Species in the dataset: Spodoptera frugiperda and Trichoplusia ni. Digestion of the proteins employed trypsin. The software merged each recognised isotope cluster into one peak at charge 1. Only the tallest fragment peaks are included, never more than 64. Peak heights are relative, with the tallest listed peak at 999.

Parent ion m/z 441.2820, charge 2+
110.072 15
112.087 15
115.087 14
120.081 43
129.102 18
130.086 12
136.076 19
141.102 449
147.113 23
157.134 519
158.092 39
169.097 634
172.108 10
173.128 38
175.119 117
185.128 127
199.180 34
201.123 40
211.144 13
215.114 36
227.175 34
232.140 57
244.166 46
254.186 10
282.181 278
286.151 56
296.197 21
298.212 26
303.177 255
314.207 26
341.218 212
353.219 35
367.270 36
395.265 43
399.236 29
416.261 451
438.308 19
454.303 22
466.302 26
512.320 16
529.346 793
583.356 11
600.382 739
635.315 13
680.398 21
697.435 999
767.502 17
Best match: ALPALLAGR (99%)
Mass error: +0.0 ppm
Share of listed intensity explained: 90%
Observed mass: 880.549 Da
Peak annotations: y7 697.435; y5 529.346; y6 600.382; internal PA 169.097; a2 157.134; y4 416.261; internal PA-CO 141.102; b3 282.181; y3 303.177; b2 185.128; y1 175.119; y2 232.140; y3-NH3 286.151; internal LPAL 395.265; y1-NH3 158.092; y2-NH3 215.114; b4 353.219; internal LL 227.175; internal LL-CO 199.180; y4-NH3 399.236; b5 466.302; internal ALL 298.212; a5 438.308; y5-NH3 512.320; immonium R-NH3 112.087; internal LP 211.144; y6-NH3 583.356; a3 254.186